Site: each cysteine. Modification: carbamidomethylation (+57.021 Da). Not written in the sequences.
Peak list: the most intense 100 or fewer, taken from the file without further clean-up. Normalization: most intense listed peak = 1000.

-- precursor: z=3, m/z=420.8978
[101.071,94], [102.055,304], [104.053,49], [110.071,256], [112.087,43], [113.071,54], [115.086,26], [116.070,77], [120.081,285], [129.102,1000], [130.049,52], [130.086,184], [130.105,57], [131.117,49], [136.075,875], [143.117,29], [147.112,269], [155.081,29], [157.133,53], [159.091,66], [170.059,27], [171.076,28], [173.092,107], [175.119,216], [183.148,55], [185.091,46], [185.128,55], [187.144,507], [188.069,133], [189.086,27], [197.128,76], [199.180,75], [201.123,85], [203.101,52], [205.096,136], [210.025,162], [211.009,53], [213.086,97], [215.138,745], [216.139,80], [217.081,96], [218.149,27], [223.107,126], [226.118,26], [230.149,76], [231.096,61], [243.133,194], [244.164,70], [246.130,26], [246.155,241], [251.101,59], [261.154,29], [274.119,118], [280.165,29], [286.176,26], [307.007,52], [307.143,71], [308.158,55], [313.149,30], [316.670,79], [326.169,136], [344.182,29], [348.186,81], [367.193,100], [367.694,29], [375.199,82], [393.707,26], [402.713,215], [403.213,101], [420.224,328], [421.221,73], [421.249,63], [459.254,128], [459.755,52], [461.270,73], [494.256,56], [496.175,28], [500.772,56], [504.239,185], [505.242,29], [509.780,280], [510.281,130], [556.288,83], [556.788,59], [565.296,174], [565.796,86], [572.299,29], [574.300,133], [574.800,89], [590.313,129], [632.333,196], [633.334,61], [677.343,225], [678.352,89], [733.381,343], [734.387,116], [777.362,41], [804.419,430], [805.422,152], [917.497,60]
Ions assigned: 102.055 = imm E; 112.087 = imm R-NH3; 175.119 = y1; 215.138 = a2; 216.139 = a2 13C; 243.133 = b2; 246.155 = y2; 286.176 = int(TLA); 308.158 = y5-NH3^2; 316.670 = y5^2; 326.169 = b3-H2O; 344.182 = b3; 367.193 = y6^2; 367.694 = y6^2 13C; 375.199 = y3; 393.707 = y7-H2O^2; 402.713 = y7^2; 403.213 = y7^2 13C; 459.254 = y8^2; 459.755 = y8^2 13C; 500.772 = y9-H2O^2; 504.239 = y4; 505.242 = y4 13C; 509.780 = y9^2; 510.281 = y9^2 13C; 565.296 = y10-H2O^2; 565.796 = y10-H2O^2 13C; 574.300 = y10^2; 574.800 = y10^2 13C; 632.333 = y5; 633.334 = y5 13C; 733.381 = y6; 734.387 = y6 13C; 804.419 = y7; 805.422 = y7 13C; 917.497 = y8
Likeliest peptide: LETLATKEEAR [very strong]
PTMs: none; Precursor mass error: -0.4 ppm; Bond coverage: 10 of 10; Source protein: Cilia- and flagella-associated protein 100 (CFAP100, Q494V2); Location: 175-185; Neutral mass: 1259.672 Da; Order not fixed by the main ion series: none

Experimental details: The sample was sourced from Homo sapiens. The sample: material: ejaculated spermatozoa. Protease: trypsin. The spectra were recorded with HCD fragmentation.